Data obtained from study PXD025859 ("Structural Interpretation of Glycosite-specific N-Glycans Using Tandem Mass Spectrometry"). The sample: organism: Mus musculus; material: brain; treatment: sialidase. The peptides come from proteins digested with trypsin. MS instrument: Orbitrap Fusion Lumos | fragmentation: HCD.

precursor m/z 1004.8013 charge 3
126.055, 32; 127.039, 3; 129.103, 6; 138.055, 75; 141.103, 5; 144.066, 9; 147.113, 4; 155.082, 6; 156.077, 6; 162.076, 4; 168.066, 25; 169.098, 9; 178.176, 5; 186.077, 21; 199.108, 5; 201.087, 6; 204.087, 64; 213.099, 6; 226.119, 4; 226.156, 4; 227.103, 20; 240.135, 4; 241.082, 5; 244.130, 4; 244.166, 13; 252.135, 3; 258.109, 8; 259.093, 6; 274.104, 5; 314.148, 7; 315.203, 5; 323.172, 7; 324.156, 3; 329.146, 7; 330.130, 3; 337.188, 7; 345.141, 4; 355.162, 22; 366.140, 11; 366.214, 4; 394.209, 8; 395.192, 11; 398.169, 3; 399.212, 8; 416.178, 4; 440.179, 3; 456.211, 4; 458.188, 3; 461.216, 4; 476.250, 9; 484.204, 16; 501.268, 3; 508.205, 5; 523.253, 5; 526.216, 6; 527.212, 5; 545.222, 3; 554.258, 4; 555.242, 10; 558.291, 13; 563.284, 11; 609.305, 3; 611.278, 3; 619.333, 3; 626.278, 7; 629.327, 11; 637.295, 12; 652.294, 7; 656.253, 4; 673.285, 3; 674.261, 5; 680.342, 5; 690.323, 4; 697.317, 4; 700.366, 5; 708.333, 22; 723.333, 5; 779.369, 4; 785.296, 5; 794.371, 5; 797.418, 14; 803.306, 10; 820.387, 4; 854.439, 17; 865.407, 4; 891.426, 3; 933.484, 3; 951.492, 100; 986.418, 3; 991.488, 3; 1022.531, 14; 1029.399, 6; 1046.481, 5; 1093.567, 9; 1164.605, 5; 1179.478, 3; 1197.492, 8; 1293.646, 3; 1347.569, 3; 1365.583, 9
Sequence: SEGAAEEQ(deam)PEPAPAPEQEAAAPGPAAGGEAPK (confident, 99%)
Theoretical neutral mass: 3011.3632 Da
Precursor mass error: +6.3 ppm
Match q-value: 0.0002
Protein match: Brain acid soluble protein 1 (Basp1, Q91XV3)
Measured neutral mass: 3011.382 Da
Residues whose order the peaks leave open: S1-G3, P9-E10, P11-A12, P13-A14, P15-Q17, G28-E29
Fragment assignments: 129.103: y1-18 | 147.113: y1 | 226.119: int APG | 226.156: y2-18 | 240.135: int APA | 244.166: y2 | 252.135: int PGP | 258.109: int EGA | 274.104: b3 | 315.203: y3 | 323.172: int APGP | 324.156: int PEP | 329.146: int QEA | 330.130: int AEE | 337.188: int PAPA | 345.141: b4 | 355.162: int PEQ | 394.209: int PGPAA | 395.192: int PEPA | 398.169: b5-18 | 399.212: y9^2 | 416.178: b5 | 458.188: int EQEA | 476.250: y11^2 | 484.204: int PEQE | 501.268: y5 | 523.253: int PAPEQ | 527.212: b6-18 | 545.222: b6 | 555.242: int PEQEA | 558.291: y6 | 563.284: int PEPAPA | 626.278: int PEQEAA | 629.327: y7 | 652.294: int PAPEQE | 656.253: b7-18 | 674.261: b7 | 700.366: y8 | 785.296: b8-18 | 797.418: y9 | 803.306: b8 | 854.439: y10 | 933.484: y11-18 | 951.492: y11 | 1022.531: y12 | 1029.399: b10 | 1093.567: y13 | 1164.605: y14 | 1179.478: b12-18 | 1197.492: b12 | 1293.646: y15 | 1347.569: b14-18 | 1365.583: b14